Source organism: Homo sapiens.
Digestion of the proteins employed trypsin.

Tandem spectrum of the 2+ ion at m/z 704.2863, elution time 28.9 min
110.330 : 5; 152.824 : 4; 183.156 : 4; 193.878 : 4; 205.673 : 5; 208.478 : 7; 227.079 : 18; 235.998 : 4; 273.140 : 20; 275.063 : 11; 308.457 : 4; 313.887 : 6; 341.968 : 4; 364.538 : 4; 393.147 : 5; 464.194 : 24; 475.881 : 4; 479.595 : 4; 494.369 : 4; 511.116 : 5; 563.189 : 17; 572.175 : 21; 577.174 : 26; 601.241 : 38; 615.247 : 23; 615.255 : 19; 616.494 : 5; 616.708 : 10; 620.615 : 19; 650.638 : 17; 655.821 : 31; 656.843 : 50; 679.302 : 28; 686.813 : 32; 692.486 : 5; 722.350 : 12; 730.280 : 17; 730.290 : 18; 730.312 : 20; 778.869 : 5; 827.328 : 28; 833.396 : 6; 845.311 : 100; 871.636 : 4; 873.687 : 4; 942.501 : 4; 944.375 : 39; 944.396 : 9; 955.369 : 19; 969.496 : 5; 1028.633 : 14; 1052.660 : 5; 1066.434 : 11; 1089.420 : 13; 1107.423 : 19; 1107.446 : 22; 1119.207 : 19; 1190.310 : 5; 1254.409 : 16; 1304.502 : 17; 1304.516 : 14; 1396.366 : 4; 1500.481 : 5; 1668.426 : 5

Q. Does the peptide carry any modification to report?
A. Yes. On the peptide: phosphorylation on Y8.

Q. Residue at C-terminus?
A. Lysine, K.

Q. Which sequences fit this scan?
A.
- NWYVDDPY[Phospho]QK [99%]

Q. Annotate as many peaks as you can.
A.
y(4)+ 615.255
y(5)+ 730.280
y(6)+ 845.311
y(7)+ 944.375
y(8)+ 1107.446
b(3)+ 464.194
y(8)-H2O+ 1089.420
a(2)+ 273.140

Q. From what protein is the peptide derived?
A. Large ribosomal subunit protein bL35m (MRPL35, Q9NZE8), residues 170 to 179.

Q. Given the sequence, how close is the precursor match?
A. The calculated m/z equals 704.2845; accordingly, the error equals +2.6 ppm.